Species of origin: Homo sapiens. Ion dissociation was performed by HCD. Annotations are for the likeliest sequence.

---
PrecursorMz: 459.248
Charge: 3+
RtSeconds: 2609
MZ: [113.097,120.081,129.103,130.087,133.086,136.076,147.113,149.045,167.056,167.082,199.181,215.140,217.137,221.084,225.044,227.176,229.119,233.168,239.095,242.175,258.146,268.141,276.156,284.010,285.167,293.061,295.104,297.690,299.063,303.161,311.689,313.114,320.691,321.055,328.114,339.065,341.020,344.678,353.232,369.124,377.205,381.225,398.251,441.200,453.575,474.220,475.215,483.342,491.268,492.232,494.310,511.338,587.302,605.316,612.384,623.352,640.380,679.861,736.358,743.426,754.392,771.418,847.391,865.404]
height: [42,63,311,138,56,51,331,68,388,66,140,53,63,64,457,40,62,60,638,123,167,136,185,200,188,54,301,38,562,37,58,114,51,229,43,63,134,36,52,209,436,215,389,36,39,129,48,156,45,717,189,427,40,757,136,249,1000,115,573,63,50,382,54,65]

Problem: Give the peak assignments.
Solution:
147.113	y1
276.156	y2
377.205	y3
492.232	y4
605.316	y5
303.161	y5^2+
736.358	y6
865.404	y7
285.167	b2
398.251	b3
511.338	b4
640.380	b5
320.691	b5^2+
771.418	b6
129.103	y1-H2O
130.087	y1-NH3
258.146	y2-H2O
474.220	y4-H2O
587.302	y5-H2O
847.391	y7-H2O
268.141	b2-NH3
381.225	b3-NH3
494.310	b4-NH3
623.352	b5-NH3
311.689	b5-H2O^2+
754.392	b6-NH3
491.268	b8-H2O^2+
483.342	a4
612.384	a5
743.426	a6
453.575	precursor-NH3^3+
199.181	LL-CO internal
227.176	LL internal
229.119	LD internal

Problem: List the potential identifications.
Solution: QRLLEMLDTEK
Confidence: very high
Not ruled out: none found

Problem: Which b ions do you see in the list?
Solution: b2, b3, b4, b5 and b6.